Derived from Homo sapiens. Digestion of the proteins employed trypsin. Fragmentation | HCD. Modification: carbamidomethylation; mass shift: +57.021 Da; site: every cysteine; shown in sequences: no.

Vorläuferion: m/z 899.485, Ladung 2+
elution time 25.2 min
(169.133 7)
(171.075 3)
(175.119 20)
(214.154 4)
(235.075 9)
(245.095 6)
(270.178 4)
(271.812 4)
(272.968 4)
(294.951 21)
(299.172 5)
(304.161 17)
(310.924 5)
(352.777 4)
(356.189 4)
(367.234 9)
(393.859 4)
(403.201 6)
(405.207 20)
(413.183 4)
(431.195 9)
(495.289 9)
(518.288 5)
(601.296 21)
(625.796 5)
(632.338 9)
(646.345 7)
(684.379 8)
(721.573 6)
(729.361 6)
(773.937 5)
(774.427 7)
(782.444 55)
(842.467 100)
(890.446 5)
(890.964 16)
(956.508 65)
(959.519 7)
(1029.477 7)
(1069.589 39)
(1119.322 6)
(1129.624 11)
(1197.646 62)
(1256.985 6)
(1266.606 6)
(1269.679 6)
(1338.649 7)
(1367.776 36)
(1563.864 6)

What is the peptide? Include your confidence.
M(ox)SPVK(ac)QLNPINLTER
Probability correct: 0.99

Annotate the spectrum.
175.119 = y1; 304.161 = y2; 405.207 = y3; 518.288 = y4; 632.338 = y5; 842.467 = y7; 956.508 = y8; 1069.589 = y9; 1197.646 = y10; 1367.776 = y11; 684.379 = y11²⁺; 1563.864 = y13; 782.444 = y13²⁺; 235.075 = b2; 431.195 = b4; 601.296 = b5; 729.361 = b6; 773.937 = y13-NH3²⁺; 171.075 = b2-CH4SO; 413.183 = b4-H2O; 403.201 = a4; 890.964 = p-NH3²⁺; 270.178 = internal VK(ac); 299.172 = internal K(ac)Q; 356.189 = internal QLN; 367.234 = internal PVK(ac); 495.289 = internal PVK(ac)Q

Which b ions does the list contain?
b2, b4, b5 and b6.

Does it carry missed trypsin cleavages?
Count: 0.